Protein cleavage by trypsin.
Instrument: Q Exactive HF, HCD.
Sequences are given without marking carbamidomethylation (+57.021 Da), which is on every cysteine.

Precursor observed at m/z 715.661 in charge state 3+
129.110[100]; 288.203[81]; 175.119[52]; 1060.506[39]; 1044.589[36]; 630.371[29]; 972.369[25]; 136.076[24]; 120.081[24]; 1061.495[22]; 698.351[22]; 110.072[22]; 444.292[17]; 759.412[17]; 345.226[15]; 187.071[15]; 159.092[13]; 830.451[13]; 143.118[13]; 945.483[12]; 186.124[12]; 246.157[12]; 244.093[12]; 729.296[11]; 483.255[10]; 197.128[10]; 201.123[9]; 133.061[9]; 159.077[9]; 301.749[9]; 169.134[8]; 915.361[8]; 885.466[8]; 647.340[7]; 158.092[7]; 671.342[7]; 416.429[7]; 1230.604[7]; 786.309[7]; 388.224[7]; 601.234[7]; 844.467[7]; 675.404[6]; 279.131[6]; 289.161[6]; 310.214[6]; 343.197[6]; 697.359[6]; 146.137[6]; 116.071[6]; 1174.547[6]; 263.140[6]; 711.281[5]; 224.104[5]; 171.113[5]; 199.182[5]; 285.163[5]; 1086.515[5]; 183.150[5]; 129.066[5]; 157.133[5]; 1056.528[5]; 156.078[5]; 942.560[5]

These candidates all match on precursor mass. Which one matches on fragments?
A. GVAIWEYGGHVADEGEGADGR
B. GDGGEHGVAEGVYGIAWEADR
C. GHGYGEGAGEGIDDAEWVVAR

C

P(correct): 99%
Assignments:
mz,ion
110.072,imm(H)
136.076,imm(Y)
158.092,y1-NH3
159.092,imm(W)
175.119,y1
244.093,internal GEG
246.157,y2
345.226,y3
444.292,y4
601.234,b6
630.371,y5
711.281,b8-H2O
729.296,b8
759.412,y6
786.309,b9
830.451,y7
915.361,b10
945.483,y8
972.369,b11
1060.506,y9
1230.604,y11